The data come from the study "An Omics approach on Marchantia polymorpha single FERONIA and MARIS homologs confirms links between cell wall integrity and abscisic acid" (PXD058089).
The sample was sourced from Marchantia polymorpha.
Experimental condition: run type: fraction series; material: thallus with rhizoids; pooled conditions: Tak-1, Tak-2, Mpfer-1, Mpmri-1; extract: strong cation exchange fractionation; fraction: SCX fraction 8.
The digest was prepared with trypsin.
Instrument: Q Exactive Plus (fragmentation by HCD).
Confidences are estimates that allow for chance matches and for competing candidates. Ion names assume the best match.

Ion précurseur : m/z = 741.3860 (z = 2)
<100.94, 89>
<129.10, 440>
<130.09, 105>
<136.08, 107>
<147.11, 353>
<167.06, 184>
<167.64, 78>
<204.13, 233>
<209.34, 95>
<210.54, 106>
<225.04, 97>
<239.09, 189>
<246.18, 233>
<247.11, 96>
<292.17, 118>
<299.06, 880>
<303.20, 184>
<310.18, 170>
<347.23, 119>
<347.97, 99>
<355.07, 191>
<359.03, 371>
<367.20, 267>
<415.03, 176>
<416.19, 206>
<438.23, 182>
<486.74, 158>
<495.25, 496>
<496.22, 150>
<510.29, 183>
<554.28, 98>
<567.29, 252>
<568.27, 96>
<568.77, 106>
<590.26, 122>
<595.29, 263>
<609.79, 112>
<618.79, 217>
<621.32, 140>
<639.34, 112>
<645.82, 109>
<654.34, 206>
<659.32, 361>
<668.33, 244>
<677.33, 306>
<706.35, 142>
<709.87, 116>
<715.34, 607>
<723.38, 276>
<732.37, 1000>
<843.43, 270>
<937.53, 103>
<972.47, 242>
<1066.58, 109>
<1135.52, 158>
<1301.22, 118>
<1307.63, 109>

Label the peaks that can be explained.
y1+ +K 147.11
y2+ +V 246.18
y3+ +T 347.23
y4+ +Y 510.29
y5+ +E 639.34
y8+ +AVK 937.53
y9+ +E 1066.58
b4+ 416.19
b7+ +EAV 715.34
b8+ +K 843.43
b9+ +E 972.47
b9++ 486.74
b10+ +Y 1135.52
b10++ 568.27
b11++ +T 618.79
b12++ +V 668.33
y1-H2O+ 129.10
y1-NH3+ 130.09
y5-H2O+ 621.32
b11-H2O++ 609.79
b12-H2O++ 659.32
precursor-H2O++ 732.37
Imm-Y 136.08
b10++ isotope 568.77

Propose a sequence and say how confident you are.
SRGDEAVKEYTVK (99%)

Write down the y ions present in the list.
y1, y2, y3, y4, y5, y8 and y9.

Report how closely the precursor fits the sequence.
That is an error of +3.6 ppm, since the calculated m/z is 741.3834.